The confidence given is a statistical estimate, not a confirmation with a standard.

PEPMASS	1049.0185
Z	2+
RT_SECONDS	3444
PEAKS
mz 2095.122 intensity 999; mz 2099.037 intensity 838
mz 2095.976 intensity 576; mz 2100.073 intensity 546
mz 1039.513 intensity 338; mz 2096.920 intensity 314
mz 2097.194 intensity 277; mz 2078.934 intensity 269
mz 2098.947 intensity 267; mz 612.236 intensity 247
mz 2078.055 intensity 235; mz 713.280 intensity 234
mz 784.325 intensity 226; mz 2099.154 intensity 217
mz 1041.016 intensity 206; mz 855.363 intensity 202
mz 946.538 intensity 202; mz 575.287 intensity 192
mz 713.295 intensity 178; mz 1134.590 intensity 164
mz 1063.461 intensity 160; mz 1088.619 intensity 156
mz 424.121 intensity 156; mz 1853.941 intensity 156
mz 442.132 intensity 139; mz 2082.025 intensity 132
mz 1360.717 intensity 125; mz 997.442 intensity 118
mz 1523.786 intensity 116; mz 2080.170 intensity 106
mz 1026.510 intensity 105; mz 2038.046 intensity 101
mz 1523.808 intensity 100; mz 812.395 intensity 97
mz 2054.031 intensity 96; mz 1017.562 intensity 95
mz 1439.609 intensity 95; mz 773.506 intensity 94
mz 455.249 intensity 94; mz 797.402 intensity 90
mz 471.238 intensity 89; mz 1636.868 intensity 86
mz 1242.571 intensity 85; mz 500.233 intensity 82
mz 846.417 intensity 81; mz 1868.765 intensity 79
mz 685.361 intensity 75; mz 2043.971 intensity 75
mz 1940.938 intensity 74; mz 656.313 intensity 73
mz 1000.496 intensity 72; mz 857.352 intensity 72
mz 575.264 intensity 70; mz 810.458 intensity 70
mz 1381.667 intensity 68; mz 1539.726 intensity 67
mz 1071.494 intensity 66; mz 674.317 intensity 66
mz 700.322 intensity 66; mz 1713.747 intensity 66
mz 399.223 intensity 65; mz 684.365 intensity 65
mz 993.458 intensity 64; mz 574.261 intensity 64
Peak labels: b6 at 574.261, y9 at 946.538, y10 at 1017.562, b11-NH3 at 1063.461, y11 at 1088.619, y14 at 1360.717, y15 at 1523.786, y16 at 1636.868
Possible sequences:
#1 GANSMLYGNTAAGGIINMITK: 90%
Molecular formula: C89H149N25O29S2
Theoretical neutral mass: 2096.0394 Da
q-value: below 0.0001
Stretches of unproven order: G1-M5, G8-T10, G13-K21

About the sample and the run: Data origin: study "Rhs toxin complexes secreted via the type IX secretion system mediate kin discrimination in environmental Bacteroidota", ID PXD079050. The material is from Chryseobacterium nematophagum. Conditions of this sample: material: culture supernatant (secreted proteins); time: overnight culture; extract: TCA precipitation. Protease: trypsin. Instrument of acquisition: timsTOF HT.